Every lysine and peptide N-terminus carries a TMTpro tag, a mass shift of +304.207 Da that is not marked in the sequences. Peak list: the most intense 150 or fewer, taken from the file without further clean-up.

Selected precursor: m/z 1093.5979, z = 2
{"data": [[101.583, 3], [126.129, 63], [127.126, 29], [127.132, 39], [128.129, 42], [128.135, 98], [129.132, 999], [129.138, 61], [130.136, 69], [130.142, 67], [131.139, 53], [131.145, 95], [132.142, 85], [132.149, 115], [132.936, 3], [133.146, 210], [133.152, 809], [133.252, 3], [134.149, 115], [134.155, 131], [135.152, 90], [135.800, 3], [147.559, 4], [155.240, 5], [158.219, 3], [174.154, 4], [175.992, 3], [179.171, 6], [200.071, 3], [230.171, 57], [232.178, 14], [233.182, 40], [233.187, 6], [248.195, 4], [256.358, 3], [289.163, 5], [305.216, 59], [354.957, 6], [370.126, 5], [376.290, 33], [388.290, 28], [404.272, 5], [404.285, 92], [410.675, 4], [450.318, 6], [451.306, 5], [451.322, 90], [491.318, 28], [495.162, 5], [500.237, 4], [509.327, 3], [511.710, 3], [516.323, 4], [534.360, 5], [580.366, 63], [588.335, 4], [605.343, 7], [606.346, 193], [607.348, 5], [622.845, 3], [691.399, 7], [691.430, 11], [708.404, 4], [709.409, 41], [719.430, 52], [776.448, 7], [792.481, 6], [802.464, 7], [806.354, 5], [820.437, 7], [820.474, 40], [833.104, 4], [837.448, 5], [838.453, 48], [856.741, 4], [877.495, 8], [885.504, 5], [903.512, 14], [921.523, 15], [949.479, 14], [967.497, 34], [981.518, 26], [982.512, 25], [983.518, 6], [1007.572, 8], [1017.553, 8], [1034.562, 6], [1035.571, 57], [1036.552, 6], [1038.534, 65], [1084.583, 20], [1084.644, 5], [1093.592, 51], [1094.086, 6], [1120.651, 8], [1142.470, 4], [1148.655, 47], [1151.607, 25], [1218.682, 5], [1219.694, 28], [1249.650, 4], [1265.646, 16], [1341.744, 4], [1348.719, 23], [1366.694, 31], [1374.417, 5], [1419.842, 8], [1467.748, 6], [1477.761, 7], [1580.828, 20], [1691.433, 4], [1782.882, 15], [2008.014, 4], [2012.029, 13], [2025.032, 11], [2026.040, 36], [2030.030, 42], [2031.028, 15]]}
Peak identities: 451.322 y1, 580.366 y2, 709.409 y3, 838.453 y4, 967.497 y5, 1038.534 y6, 1151.607 y7, 1366.694 y9, 1467.748 y10, 1580.828 y11, 1782.882 y13, 404.285 b1, 491.318 b2, 606.346 b3, 719.430 b4, 820.474 b5, 921.523 b6, 1035.571 b7, 1148.655 b8, 1219.694 b9, 691.399 y3-H2O, 820.437 y4-H2O, 949.479 y5-H2O, 588.335 b3-H2O, 802.464 b5-H2O, 903.512 b6-H2O, 1017.553 b7-H2O, 376.290 a1, 691.430 a4, 792.481 a5, 1007.572 a7, 1084.583 prec-H2O++, 1093.592 prec++, 305.216 cleaved tag, 126.129 reporter, 127.126 reporter, 127.132 reporter, 128.129 reporter, 128.135 reporter, 129.132 reporter, 129.138 reporter, 130.136 reporter, 130.142 reporter, 131.139 reporter, 131.145 reporter, 132.142 reporter, 132.149 reporter, 133.146 reporter, 133.152 reporter, 134.149 reporter, 134.155 reporter, 135.152 reporter, 607.348 b3 M+1, 1094.086 prec++ M+1
Sequence: VSDLTTNLAEEEEK - confident, 99%
Modifications: only the fixed ones; Elemental formula: C81[13C]14H158N18[15N]4O35; Calculated monoisotopic mass: 2185.1611 Da; Mass error: +9.2 ppm; Share of listed intensity explained: 88%; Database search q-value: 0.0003; Source protein: Myosin-11 (Myh11, O08638); Residues: 1008-1021; Precursor neutral mass: 2185.181 Da; Order taken from the database: none

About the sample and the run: The sample was obtained from Mus musculus. Recorded for this sample: run type: fraction series; material: white adipose tissue; fraction: basic pH reverse phase fraction 19. Enzyme: trypsin. Fragment spectra were generated by HCD and measured on Q Exactive HF.